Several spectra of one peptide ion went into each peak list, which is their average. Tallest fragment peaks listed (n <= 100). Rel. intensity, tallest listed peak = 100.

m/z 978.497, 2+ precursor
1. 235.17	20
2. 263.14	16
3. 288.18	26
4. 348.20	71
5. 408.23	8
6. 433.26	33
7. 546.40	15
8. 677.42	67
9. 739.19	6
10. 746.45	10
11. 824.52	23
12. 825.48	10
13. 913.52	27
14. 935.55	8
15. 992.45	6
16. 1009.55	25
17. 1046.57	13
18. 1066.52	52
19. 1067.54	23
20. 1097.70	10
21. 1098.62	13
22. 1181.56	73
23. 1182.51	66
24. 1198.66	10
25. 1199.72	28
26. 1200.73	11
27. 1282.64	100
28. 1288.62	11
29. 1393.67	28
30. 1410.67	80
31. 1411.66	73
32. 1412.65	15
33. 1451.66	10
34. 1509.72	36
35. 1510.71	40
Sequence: IAYVVQTN(+0.98)GGQFPYELR - 99%
Calculated mass: 1954.9789 Da | Matched intensity: 78% | Protein match: Tol-Pal system protein TolB (tolB, P0A855)
Peak identities: 1282.64 is y11 | 1410.67 is y12 | 1411.66 is y12 13C | 1181.56 is y10 | 348.20 is b3 | 677.42 is y5 | 1182.51 is y10 13C | 1066.52 is y9 | 1510.71 is y13 13C | 1509.72 is y13 | 1393.67 is y12-NH3 | 288.18 is y2 | 1009.55 is y8 | 824.52 is y6 | 1067.54 is y9 13C | 546.40 is b5 | 825.48 is y6 13C | 746.45 is y13-H2O^2 | 935.55 is y7-NH3 | 992.45 is y8-NH3

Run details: Sample source (organism): Escherichia coli. Spectra were acquired by HCD fragmentation. Fragment m/z values are accurate only to about 0.5.